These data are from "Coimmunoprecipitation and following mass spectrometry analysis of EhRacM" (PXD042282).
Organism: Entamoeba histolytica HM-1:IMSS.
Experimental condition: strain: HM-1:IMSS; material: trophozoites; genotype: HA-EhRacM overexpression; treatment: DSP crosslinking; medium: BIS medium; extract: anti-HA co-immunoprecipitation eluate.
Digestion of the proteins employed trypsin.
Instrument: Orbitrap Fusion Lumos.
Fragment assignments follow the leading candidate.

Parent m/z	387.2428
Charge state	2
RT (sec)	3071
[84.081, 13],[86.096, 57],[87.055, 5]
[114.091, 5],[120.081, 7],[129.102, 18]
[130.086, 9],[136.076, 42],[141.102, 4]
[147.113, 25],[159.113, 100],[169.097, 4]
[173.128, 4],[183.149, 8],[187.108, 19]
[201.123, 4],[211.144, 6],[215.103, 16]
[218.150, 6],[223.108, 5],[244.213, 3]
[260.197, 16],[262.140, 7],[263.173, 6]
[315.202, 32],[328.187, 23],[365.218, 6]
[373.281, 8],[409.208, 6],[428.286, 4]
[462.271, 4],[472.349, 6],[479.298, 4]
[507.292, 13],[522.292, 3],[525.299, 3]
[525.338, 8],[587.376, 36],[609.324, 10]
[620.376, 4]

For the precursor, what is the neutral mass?
Applying (m/z − 1.00728) × 2 yields 772.471 Da.

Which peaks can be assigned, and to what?
84.081 imm K-17; 86.096 imm L/I; 129.102 y1-18; 130.086 y1-17; 147.113 y1; 159.113 a2; 169.097 b2-18; 187.108 b2; 215.103 int(VD); 260.197 y2; 328.187 int(DVL); 373.281 y3; 472.349 y4; 587.376 y5

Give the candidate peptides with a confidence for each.
SVDVLLK
Match confidence: 99%
Alternatives: none

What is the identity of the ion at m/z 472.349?
m/z 472.349 is y4: the last 4 residues (VLLK), charge 1+.

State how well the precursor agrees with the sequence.
The calculated m/z equals 387.2420; accordingly, the error equals +2.1 ppm.

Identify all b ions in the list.
b2.

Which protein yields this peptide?
Grainin 2 (EHI_167310, A0A8U0WPU5), residues 149 to 155; number of other genes with the same peptide: 1.